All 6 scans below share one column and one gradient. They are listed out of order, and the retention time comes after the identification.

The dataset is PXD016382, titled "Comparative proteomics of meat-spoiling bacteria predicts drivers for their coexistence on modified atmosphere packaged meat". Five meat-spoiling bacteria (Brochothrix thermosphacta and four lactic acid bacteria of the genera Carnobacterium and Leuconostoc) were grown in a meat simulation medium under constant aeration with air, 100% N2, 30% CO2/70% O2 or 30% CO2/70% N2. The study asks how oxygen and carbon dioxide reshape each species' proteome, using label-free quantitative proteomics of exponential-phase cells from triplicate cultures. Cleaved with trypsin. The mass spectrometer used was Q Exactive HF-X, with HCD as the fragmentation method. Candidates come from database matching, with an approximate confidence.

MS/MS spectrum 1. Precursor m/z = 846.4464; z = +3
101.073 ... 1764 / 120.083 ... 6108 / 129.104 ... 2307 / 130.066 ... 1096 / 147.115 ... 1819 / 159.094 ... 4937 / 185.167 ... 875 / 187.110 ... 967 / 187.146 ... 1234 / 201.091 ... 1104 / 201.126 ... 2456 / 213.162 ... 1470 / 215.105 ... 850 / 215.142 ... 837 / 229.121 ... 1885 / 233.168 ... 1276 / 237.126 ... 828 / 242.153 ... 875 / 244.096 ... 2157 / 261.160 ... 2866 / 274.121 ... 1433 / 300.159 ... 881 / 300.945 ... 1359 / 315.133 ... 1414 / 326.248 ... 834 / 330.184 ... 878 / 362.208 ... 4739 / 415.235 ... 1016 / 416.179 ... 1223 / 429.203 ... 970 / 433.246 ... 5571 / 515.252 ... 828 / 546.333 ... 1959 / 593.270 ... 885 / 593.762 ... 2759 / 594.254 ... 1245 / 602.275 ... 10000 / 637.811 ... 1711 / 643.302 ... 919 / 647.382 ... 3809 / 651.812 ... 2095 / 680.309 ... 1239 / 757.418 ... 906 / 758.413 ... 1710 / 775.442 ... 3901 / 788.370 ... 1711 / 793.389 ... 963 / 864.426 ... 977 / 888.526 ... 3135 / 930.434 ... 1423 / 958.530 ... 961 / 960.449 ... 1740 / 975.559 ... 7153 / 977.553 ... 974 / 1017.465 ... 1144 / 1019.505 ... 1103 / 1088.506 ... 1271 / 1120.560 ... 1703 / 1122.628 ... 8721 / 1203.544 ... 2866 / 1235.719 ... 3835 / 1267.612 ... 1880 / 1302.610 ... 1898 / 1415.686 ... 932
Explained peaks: y1 +K at 147.115, y2 +N at 261.160, y3 +T at 362.208, y4 +A at 433.246, y5 +L at 546.333, y6 +T at 647.382, y7 +Q at 775.442, y8 +L at 888.526, y9 +S at 975.559, y10 +F at 1122.628, y11 +L at 1235.719, b2 +WS at 274.121, b7 at 788.370, b9 +TA at 960.449, b10 +Q at 1088.506, b11 +D at 1203.544, b11^2 at 602.275, b12 +V at 1302.610, b12^2 at 651.812, b13 +L at 1415.686, y1-H2O at 129.104, y4-H2O at 415.235, y7-NH3 at 758.413, y9-NH3 at 958.530, b11-H2O^2 at 593.270, b11-NH3^2 at 593.762, b12-NH3^2 at 643.302, internal VL-CO at 185.167, internal DV-CO at 187.110, internal TL-CO at 187.146, internal VT at 201.126, internal VL at 213.162, internal DV at 215.105, internal TL at 215.142, internal LQ at 242.153, internal QD at 244.096, internal AQD at 315.133, imm Q at 101.073, imm F at 120.083, imm W at 159.094
Top candidate: WSDGKDVTAQDVLFSLQTLATNK 99%
Elution time: 62.4 minutes

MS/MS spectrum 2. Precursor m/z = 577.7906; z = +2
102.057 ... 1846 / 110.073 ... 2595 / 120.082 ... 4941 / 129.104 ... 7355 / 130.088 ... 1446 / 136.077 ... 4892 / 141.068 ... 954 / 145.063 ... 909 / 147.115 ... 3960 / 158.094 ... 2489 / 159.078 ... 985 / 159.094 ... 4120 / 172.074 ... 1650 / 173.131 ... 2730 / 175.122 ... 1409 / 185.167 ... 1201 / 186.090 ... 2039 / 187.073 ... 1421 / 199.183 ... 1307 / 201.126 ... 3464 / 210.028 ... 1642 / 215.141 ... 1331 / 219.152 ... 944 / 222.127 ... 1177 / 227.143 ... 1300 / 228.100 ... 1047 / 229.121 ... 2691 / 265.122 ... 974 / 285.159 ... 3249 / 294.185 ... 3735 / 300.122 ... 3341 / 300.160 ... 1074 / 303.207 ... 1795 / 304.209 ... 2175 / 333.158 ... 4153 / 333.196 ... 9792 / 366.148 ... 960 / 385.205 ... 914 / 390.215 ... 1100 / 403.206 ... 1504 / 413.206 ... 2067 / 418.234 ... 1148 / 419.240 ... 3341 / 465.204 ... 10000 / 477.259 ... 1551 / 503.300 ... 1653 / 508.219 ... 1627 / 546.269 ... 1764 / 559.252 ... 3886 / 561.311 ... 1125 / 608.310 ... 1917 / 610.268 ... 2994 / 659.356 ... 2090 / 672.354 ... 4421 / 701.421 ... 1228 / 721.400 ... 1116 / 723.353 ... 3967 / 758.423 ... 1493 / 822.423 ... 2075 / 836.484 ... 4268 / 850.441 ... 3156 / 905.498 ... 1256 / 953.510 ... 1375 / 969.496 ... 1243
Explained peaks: y1 +R at 175.122, y6 at 610.268, y7 +L at 723.353, y8 +V at 822.423, y9 +F at 969.496, b2 +NA at 186.090, b3 +F at 333.158, y6-CH4SO at 546.269, y7-CH4SO at 659.356, y8-CH4SO at 758.423, y8-NH3^2 at 403.206, y9-CH4SO at 905.498, a2 at 158.094, imm F at 120.082
Top candidate: NAFVLGM(ox)SSGR 99%
Elution time: 40.2 minutes

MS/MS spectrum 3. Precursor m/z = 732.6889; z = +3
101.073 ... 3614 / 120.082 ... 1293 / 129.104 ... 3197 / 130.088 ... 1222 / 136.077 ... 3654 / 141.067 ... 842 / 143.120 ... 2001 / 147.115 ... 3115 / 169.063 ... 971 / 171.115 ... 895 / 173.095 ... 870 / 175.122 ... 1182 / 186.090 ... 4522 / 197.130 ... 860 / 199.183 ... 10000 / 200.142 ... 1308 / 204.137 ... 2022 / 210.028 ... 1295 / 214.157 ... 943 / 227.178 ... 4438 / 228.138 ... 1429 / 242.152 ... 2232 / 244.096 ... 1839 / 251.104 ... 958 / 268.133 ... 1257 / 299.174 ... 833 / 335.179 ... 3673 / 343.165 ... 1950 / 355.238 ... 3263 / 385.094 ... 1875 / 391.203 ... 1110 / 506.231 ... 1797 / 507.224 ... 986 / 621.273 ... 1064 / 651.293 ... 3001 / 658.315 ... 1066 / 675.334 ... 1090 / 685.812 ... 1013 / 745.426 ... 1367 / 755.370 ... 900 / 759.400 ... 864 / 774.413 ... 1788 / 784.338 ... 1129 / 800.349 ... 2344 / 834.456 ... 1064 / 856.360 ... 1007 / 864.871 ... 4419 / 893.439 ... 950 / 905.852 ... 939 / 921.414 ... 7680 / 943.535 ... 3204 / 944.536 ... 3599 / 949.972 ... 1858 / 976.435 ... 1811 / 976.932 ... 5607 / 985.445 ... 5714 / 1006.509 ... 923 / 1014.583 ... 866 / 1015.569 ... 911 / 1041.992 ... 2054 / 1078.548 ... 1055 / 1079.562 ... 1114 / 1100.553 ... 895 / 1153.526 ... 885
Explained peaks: y1 +K at 147.115, y2 +G at 204.137, y3 +M at 335.179, y5 +GD at 507.224, y6 +N at 621.273, y7 +Y at 784.338, y12^2 at 685.812, y14^2 +ND at 800.349, y15^2 +E at 864.871, y16^2 +L at 921.414, y17^2 +Q at 985.445, y18^2 +L at 1041.992, b2 +IL at 227.178, b3 +Q at 355.238, y1-H2O at 129.104, y1-NH3 at 130.088, y15-NH3^2 at 856.360, y17-H2O^2 at 976.435, y17-NH3^2 at 976.932, a2 at 199.183, internal LQ-CO at 214.157, internal LQ at 242.152, internal EN at 244.096, imm Q at 101.073, imm Y at 136.077
Top candidate: ILQLENDSERDVYNGDMGK 99%
Elution time: 43.2 minutes

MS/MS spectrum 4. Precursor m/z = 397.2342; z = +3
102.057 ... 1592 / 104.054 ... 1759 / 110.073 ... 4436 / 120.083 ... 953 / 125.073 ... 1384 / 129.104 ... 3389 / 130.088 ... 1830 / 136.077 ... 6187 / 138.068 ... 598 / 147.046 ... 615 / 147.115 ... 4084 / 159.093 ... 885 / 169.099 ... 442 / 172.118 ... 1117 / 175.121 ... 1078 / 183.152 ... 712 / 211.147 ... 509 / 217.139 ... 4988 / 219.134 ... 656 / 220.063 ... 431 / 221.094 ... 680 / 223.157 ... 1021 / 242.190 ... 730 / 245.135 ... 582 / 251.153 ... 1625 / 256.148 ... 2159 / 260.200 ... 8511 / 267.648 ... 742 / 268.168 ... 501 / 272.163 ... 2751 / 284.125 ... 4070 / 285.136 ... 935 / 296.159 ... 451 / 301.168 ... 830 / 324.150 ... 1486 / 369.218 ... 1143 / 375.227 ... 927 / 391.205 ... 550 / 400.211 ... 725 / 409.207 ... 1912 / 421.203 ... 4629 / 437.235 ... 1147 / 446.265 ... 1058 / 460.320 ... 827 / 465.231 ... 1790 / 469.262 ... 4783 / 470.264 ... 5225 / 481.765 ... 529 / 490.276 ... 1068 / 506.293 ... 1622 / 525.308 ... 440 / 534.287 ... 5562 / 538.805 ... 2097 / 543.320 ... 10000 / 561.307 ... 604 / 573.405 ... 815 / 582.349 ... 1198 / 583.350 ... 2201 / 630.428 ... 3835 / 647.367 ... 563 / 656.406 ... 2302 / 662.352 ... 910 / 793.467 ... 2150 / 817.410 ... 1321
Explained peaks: y1 +K at 147.115, y2 +L at 260.200, y3 +D at 375.227, y4 +A at 446.265, y5 +P at 543.320, y5^2 at 272.163, y6 +I at 656.406, y7 +H at 793.467, y8^2 +W at 490.276, y9^2 +P at 538.805, b2 +LP at 211.147, b4 +WH at 534.287, b4^2 at 267.648, b5 +I at 647.367, y1-H2O at 129.104, y1-NH3 at 130.088, y2-H2O at 242.190, y5-H2O at 525.308, y8-NH3^2 at 481.765, a2 at 183.152, a4 at 506.293, internal PA at 169.099, internal HI-CO at 223.157, internal HI at 251.153, internal WH at 324.150, internal PWH at 421.203, internal WHI at 437.235, imm H at 110.073, imm W at 159.093
Top candidate: LPWHIPADLK 99%
Elution time: 50.3 minutes

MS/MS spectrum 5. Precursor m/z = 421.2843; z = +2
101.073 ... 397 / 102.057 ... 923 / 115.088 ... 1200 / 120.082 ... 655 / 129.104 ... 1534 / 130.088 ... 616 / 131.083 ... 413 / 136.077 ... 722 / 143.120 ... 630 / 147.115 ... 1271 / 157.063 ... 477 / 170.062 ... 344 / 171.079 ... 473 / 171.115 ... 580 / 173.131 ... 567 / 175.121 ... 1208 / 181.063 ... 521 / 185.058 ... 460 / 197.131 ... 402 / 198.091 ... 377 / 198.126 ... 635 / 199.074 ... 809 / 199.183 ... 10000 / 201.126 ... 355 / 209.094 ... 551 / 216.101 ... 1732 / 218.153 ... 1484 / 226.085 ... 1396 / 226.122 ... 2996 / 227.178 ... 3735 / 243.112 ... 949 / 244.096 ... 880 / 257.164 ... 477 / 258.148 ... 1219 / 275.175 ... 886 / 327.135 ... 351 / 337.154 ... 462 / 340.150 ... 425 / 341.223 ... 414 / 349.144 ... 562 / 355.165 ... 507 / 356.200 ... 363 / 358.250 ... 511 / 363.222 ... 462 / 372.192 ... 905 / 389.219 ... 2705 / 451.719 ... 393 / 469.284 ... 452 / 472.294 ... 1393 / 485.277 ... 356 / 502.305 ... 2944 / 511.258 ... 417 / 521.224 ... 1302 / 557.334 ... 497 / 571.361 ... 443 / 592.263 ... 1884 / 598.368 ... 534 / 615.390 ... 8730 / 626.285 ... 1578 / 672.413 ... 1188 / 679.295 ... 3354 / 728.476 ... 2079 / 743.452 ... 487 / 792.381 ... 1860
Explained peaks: y1 +K at 147.115, y2 +Q at 275.175, y3 +N at 389.219, y4 +L at 502.305, y5 +I at 615.390, y6 +I at 728.476, b2 +II at 227.178, y1-H2O at 129.104, y1-NH3 at 130.088, y2-H2O at 257.164, y2-NH3 at 258.148, y3-NH3 at 372.192, y4-NH3 at 485.277, y5-NH3 at 598.368, a2 at 199.183, internal NQ at 243.112, internal ILN at 341.223, internal LNQ at 356.200, internal ILNQ at 469.284, imm Q at 101.073
Top candidate: IIILNQK 99%
Elution time: 40.7 minutes

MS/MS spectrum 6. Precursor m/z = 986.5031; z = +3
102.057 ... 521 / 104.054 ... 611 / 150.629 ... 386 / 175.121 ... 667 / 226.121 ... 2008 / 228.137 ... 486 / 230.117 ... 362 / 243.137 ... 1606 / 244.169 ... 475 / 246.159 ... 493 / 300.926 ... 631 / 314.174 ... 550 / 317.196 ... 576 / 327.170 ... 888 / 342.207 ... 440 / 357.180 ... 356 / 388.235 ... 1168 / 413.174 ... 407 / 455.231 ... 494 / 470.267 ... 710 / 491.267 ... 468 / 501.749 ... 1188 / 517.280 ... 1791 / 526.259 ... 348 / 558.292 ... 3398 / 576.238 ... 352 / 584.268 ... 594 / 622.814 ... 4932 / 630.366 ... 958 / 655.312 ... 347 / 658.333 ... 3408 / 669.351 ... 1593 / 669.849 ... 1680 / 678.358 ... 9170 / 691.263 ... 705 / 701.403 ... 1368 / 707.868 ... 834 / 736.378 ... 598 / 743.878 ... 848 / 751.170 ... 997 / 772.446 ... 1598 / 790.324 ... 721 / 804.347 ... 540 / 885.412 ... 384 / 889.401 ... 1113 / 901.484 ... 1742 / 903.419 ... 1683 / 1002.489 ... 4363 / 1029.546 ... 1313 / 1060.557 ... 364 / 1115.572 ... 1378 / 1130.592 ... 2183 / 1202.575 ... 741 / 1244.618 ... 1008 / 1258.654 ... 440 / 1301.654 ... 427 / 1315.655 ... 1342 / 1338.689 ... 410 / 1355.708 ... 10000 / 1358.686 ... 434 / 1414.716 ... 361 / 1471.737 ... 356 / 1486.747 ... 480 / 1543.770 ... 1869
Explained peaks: y1 +R at 175.121, y2 +A at 246.159, y3 +A at 317.196, y4 +A at 388.235, y5 +E at 517.280, y6 +I at 630.366, y7 +A at 701.403, y8 +A at 772.446, y9 +E at 901.484, y10 +Q at 1029.546, y11 +T at 1130.592, y12 +Q at 1258.654, y13 +P at 1355.708, y13^2 at 678.358, y14 +M at 1486.747, y14^2 at 743.878, y15 +G at 1543.770, b5 at 526.259, b7 +YD at 804.347, b8 +V at 903.419, b9 +V at 1002.489, b10 +I at 1115.572, b11 +E at 1244.618, b12 +A at 1315.655, b13 +V at 1414.716, b14 +G at 1471.737, y13-NH3 at 1338.689, y13-H2O^2 at 669.351, y13-NH3^2 at 669.849, b8-H2O at 885.412, internal PQ at 226.121, internal AVG at 228.137, internal QT at 230.117, internal IE at 243.137, internal DVV at 314.174, internal PQT at 327.170, internal VIE at 342.207, internal EAVG at 357.180, internal PDAE at 413.174, internal PQTQ at 455.231, internal PDAEY at 576.238, internal PQTQEA at 655.312, internal PDAEYD at 691.263, imm E at 102.057, imm M at 104.054
Top candidate: IPDAEYDVVIEAVGMPQTQEAAIEAAAR 98%
Elution time: 61.5 minutes